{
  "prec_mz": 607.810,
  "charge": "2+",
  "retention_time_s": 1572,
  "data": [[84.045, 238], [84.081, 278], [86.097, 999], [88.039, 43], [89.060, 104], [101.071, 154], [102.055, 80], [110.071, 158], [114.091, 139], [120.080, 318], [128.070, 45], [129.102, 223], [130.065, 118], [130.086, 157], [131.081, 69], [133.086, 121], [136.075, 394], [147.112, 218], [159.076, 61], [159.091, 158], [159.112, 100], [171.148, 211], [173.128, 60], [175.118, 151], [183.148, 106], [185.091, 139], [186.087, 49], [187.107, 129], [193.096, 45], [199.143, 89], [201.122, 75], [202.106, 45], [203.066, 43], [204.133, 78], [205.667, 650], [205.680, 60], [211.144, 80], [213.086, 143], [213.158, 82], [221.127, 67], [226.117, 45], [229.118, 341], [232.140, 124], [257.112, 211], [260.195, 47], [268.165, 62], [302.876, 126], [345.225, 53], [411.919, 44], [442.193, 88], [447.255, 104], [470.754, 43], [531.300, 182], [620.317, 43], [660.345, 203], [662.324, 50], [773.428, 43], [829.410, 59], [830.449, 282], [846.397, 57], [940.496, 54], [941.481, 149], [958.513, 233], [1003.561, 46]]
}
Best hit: (+26.02)-TEQGLEWIGR (likely, 75%)
Observed mass: 1213.605 Da
Fragment annotation: L/I immonium (86.097) | a2 (229.118) | y7 (830.449) | E-H2O immonium (84.045) | y8 (958.513) | b2 (257.112) | y5 (660.345) | y4 (531.300) | W immonium (159.091) | Q immonium (101.071) | y1 (175.118) | y8-NH3 (941.481) | y2 (232.140) | b4 (442.193) | E immonium (102.055) | y8-H2O (940.496) | y3 (345.225) | b1 (128.070) | y8-H2O 2+ (470.754) | y6 (773.428)

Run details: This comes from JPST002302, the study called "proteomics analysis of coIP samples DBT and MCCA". In terms of species, the sample is from Mus musculus. Experimental condition: genotype: wild type; treatment: IgG control pull-down. The digestion used trypsin. Mass spectrometer Q Exactive, fragmentation HCD.